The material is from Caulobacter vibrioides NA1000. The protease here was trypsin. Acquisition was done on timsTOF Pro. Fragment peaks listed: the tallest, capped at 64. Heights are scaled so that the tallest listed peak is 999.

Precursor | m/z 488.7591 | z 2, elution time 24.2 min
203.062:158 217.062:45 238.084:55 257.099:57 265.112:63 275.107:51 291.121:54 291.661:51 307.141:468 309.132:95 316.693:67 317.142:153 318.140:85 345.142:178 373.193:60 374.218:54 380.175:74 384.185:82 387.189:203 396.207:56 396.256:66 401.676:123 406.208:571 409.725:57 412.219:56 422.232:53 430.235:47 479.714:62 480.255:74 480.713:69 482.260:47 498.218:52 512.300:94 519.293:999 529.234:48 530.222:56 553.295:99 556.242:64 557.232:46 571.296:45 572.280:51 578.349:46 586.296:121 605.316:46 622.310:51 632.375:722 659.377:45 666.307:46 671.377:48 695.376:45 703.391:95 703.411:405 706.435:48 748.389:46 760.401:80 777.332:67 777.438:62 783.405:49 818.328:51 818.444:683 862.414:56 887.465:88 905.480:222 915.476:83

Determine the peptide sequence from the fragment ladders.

A neutral mass of 975.504 Da follows from the precursor at m/z 488.7591 with charge 2+.

y series from the C-terminal end, starting value H2O + H+ (19.018):
y2 307.141: +288.123 = perhaps C(+57.02) + K (order unknown)
y3 406.208: +99.067 = V
y4 519.293: +113.085 = L/I
y5 632.375: +113.082 = L/I
y6 703.411: +71.036 = A
y7 818.444: +115.033 = D
y8 905.480: +87.036 = S
From the final y ion to the full peptide (MH+): 71.03 = A

These steps get as far as ASDALLV[288.123], leaving the gaps open. L stands for leucine or isoleucine, which have the same mass.

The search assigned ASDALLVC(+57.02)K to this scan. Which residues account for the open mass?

- C(+57.02)K: calculated 288.126, observed 288.123
The peptide's calculated mass is 975.506 Da.

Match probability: 99%
Labelled peaks: [(307.141, "y2"), (316.693, "y5^2+"), (317.142, "a4"), (345.142, "b4"), (387.189, "internal-SDAL"), (406.208, "y3"), (409.725, "y7^2+"), (480.255, "prec-NH3^2+"), (519.293, "y4"), (553.295, "b6-H2O"), (632.375, "y5"), (703.411, "y6"), (818.444, "y7"), (887.465, "y8-H2O"), (905.480, "y8")]